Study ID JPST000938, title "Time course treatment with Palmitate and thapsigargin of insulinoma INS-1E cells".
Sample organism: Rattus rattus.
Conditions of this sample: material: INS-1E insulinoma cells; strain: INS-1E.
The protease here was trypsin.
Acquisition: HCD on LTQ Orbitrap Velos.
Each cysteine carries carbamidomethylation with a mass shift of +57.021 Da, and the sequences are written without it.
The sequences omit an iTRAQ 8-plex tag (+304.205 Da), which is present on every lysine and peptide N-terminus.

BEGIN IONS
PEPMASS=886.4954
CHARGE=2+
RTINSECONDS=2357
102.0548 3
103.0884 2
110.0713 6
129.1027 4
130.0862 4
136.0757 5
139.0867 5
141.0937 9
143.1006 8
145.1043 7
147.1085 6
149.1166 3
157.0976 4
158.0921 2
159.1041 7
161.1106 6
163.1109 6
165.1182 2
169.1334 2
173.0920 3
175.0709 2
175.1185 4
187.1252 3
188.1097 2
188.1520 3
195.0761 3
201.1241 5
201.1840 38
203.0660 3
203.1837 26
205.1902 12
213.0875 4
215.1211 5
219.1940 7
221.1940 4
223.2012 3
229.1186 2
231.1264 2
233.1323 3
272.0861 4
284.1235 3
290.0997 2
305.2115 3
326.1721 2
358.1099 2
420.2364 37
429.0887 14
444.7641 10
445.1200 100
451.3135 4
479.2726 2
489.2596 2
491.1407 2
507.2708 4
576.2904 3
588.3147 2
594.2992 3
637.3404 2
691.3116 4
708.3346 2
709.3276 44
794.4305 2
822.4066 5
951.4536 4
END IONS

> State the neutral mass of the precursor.
Take the m/z, subtract 1.00728, multiply what remains by 2, and you get 1770.976 Da.

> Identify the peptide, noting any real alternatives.
DSSDIETAVVK, probability 99%

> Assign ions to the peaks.
immonium E (102.0548), int. SSD-H2O (272.0861), int. SSD (290.0997), intact tag (305.2115), b1 (420.2364), y1 (451.3135), a2 (479.2726), b2-H2O (489.2596), b2 (507.2708), b3-H2O (576.2904), b3 (594.2992), b4-H2O (691.3116), b4 (709.3276), b5 (822.4066), b6 (951.4536)

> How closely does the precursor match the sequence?
The expected m/z is 886.4985, making the error -3.5 ppm.

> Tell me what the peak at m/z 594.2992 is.
m/z 594.2992 = b3; the first 3 residues (DSS), charge 1+.

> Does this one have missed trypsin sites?
No site was missed.